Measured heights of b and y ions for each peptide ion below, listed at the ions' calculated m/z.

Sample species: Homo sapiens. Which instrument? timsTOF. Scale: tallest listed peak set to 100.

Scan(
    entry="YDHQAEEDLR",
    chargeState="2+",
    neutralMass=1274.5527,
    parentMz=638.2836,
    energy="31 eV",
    mz=np.array([288.203, 403.230, 416.156, 544.215, 615.252, 661.315, 732.352, 744.295, 860.411, 988.364, 997.470]),
    relInt=np.array([34.3, 36.7, 42.0, 12.7, 16.7, 28.6, 78.4, 33.9, 100.0, 49.8, 30.2]),
    annotation=["y2+", "y3+", "b3+", "b4+", "b5+", "y5+", "y6+", "b6+", "y7+", "b8+", "y8+"]
)

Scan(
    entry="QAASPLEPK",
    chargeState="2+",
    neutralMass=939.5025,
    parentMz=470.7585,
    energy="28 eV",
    mz=np.array([244.166, 486.292, 583.345, 670.377, 741.414, 812.451]),
    relInt=np.array([100.0, 49.2, 32.6, 29.4, 18.7, 29.4]),
    annotation=["y2+", "y4+", "y5+", "y6+", "y7+", "y8+"]
)

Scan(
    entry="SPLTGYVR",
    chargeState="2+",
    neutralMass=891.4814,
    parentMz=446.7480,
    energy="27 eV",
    mz=np.array([298.176, 399.224, 437.251, 494.272, 595.320, 619.309, 708.404, 718.377, 805.457]),
    relInt=np.array([20.2, 11.9, 9.6, 71.7, 100.0, 9.9, 27.9, 3.3, 2.8]),
    annotation=["b3+", "b4+", "y3+", "y4+", "y5+", "b6+", "y6+", "b7+", "y7+"]
)

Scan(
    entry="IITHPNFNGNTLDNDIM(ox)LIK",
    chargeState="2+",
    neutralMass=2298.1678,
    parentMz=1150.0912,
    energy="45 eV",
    mz=np.array([328.223, 373.281, 465.282, 520.316, 562.335, 633.400, 676.378, 748.427, 823.446, 862.470, 937.489, 977.497, 994.510, 1090.581, 1108.553, 1191.629, 1209.601, 1305.672, 1322.685, 1362.693, 1437.712, 1476.736, 1623.805, 1666.782]),
    relInt=np.array([19.8, 22.1, 100.0, 66.6, 32.7, 65.1, 4.0, 8.1, 40.1, 47.1, 17.3, 10.7, 30.5, 24.6, 16.2, 13.6, 36.0, 15.1, 21.7, 4.0, 15.1, 16.5, 14.7, 18.4]),
    annotation=["b3+", "y3+", "b4+", "y4+", "b5+", "y5+", "b6+", "y6+", "b7+", "y7+", "b8+", "y8+", "b9+", "y9+", "b10+", "y10+", "b11+", "y11+", "b12+", "y12+", "b13+", "y13+", "y14+", "b15+"]
)